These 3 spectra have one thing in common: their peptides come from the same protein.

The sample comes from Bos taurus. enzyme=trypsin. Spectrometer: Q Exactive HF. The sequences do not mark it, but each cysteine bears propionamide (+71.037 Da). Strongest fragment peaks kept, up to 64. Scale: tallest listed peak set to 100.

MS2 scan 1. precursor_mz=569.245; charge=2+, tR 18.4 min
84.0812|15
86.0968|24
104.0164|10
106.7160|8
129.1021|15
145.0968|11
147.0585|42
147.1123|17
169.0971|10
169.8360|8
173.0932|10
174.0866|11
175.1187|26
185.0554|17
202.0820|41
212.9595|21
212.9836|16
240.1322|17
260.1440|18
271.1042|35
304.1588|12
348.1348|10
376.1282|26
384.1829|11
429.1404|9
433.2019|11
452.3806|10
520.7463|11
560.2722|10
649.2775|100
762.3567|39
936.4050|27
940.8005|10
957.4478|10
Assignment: SNCISEEER (near certain)
Explained peaks: 86.0968 -> Imm-L/I, 174.0866 -> a2, 175.1187 -> y1, 185.0554 -> b2-NH3, 202.0820 -> b2, 304.1588 -> y2, 348.1348 -> a3, 376.1282 -> b3, 433.2019 -> y3, 649.2775 -> y5, 762.3567 -> y6, 936.4050 -> y7

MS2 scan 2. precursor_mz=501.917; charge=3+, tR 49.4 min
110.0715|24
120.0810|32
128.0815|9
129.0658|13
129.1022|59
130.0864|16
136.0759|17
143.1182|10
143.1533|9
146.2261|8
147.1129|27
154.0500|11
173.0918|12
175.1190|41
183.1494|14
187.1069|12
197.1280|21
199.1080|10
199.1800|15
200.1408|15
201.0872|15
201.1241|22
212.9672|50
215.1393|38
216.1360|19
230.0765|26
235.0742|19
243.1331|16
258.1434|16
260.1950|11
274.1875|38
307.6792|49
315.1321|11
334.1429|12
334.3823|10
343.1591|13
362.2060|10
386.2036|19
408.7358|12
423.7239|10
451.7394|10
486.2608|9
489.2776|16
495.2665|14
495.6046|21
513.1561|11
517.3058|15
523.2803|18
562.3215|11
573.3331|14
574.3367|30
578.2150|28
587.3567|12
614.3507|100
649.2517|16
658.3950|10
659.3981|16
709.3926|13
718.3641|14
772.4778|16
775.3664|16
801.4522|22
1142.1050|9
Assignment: SM[Oxidation]VEDAQLPLEQK (near certain)
Explained peaks: 129.1022 -> y1-H2O, 130.0864 -> y1-NH3, 147.1129 -> y1, 235.0742 -> b2, 258.1434 -> y2-NH3, 307.6792 -> y5^2+, 315.1321 -> DAQ internal, 334.1429 -> b3, 386.2036 -> y3-H2O, 578.2150 -> b5, 614.3507 -> y5, 649.2517 -> b6

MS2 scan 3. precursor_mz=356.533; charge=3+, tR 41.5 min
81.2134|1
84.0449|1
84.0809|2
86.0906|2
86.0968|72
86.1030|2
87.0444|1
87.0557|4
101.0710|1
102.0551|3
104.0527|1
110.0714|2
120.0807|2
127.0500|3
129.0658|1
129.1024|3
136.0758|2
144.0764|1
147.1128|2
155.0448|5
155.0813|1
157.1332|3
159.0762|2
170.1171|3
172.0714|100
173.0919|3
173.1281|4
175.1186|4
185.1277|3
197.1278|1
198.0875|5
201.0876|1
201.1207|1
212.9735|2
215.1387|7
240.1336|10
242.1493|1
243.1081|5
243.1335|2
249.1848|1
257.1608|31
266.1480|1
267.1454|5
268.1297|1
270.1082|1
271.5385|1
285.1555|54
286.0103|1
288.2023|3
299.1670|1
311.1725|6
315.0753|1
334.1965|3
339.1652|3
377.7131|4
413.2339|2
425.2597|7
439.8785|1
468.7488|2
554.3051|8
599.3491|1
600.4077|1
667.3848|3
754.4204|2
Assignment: LEASIEHLR (near certain)
Explained peaks: 84.0449 -> Imm-E-H2O, 86.0968 -> Imm-L/I, 102.0551 -> Imm-E, 110.0714 -> Imm-H, 175.1186 -> y1, 215.1387 -> a2, 243.1335 -> b2, 288.2023 -> y2, 334.1965 -> y5^2+, 377.7131 -> y6^2+, 413.2339 -> y7^2+, 425.2597 -> y3, 468.7488 -> y8-H2O^2+, 554.3051 -> y4, 667.3848 -> y5, 754.4204 -> y6

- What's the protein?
  IQ motif containing GTPase activating protein 2 (IQGAP2, A0AAA9TLU6).